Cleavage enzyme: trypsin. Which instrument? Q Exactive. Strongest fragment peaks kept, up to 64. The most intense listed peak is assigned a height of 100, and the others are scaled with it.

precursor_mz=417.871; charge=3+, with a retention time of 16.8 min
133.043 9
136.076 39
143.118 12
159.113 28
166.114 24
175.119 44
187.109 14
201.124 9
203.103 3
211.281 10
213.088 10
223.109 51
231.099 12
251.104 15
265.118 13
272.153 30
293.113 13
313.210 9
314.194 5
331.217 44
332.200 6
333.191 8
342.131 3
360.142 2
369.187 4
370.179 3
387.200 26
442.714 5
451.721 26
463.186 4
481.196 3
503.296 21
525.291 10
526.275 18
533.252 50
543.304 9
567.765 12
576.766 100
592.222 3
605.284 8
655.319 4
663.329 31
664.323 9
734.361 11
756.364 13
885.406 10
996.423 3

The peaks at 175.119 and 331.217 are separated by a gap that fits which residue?
A difference of 156.098 is observed; it matches arginine (R), residue mass 156.101.

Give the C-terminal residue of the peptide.
Arginine (R).

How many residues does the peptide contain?
It contains 10 residues.

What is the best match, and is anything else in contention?
VSYETEPDRR
Posterior probability: 0.99

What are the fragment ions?
136.08: imm(Y); 159.11: a2; 166.11: y2(2+); 175.12: y1; 187.11: b2; 203.10: internal-ET-28; 213.09: internal-PD; 223.11: internal-SY-28; 231.10: internal-ET; 251.10: internal-SY; 265.12: internal-YE-28; 272.15: y4(2+); 293.11: internal-YE; 313.21: y2-18; 314.19: y2-17; 331.22: y2; 342.13: internal-EPD; 360.14: internal-ETE; 369.19: internal-PDR; 387.20: y6(2+); 442.71: y7-18(2+); 451.72: y7(2+); 481.20: internal-SYET; 525.29: y4-18; 526.28: y4-17; 533.25: y8(2+); 543.30: y4; 567.77: y9-18(2+); 576.77: y9(2+); 655.32: y5-17; 756.36: y6-17; 885.41: y7-17

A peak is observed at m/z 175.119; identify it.
The peak at m/z 175.119 is assigned to y1, which represents the last residue (R), charge 1+.

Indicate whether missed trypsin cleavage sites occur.
Cleavage was missed after R9, for a total of 1.